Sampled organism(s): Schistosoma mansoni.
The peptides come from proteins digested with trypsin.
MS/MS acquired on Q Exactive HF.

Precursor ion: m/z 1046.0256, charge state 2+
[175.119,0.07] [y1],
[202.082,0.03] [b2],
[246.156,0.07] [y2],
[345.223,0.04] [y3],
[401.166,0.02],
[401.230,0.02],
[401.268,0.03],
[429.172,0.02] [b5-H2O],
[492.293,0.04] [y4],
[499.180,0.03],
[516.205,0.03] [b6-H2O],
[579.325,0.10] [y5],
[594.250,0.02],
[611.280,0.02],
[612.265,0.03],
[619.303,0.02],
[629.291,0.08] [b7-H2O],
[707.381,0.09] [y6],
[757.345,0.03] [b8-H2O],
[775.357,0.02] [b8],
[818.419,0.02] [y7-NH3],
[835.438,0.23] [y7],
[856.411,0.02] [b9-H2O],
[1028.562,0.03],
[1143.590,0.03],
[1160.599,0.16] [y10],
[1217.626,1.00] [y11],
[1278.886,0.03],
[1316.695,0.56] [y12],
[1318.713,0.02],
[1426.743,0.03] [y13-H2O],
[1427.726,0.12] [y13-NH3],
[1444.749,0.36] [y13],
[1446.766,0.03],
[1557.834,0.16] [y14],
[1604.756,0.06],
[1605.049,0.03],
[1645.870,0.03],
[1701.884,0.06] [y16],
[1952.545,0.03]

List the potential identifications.
SNTSGSLQVGDPIQQSFVAR - 0.99

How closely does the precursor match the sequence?
The m/z calculates to 1046.0269, so the error is -1.2 ppm.

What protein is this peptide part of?
ATP synthase-coupling factor 6, mitochondrial (A0A3Q0KUT8), residues 25 to 44.

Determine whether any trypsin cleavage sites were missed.
No, none.

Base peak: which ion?
It is y11 at m/z 1217.626: the last 11 residues (GDPIQQSFVAR), charge 1+.